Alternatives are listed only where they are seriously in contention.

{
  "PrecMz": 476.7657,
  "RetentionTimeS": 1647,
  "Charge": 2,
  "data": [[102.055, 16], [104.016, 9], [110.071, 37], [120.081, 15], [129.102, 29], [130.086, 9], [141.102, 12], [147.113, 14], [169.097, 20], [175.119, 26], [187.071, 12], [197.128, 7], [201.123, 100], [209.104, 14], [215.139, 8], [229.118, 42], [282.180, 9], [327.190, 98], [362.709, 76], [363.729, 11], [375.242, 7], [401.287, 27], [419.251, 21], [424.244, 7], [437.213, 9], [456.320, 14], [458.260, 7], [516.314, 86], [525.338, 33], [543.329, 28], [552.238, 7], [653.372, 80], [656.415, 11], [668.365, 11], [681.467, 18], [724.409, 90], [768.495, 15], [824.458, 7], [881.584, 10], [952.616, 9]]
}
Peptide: DLAHDILR - near certain
Chemical formula: C41H69N13O13
Monoisotopic mass: 951.5138 Da
Intensity explained: 67%
Cleavages seen: 6 of 7
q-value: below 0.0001
Protein: ATPase associated with various cellular activities AAA_3 (Amuc_1781, B2UMP3)
Organism: Akkermansia muciniphila
Observed mass: 951.517 Da
Order taken from the database: none
Marked peaks: immonium H = 110.071, y1 = 175.119, a2 = 201.123, int(AH) = 209.104, b2 = 229.118, y5^2 = 327.190, y6^2 = 362.709, y3 = 401.287, y7^2 = 419.251, b4 = 437.213, y4 = 516.314, b5 = 552.238, y5 = 653.372, y6 = 724.409
Looks chimeric with: KVFPAIAGAPALSPKPLVK, 4+, precursor 476.80. Ions: y1 = 147.113, b3 = 375.242, y4 = 456.320, b5 = 543.329, b6 = 656.415, y6 = 681.467, y7 = 768.495, y8 = 881.584, y9 = 952.616

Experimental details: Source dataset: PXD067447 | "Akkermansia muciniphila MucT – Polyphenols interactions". Sample from Akkermansia muciniphila ATCC BAA-835. Sample details: strain: MucT (ATCC BAA-835); material: cells; medium: basal medium; treatment: vehicle control; time: 21 h. Proteins were digested with trypsin. Measured on Orbitrap Exploris 480 (HCD).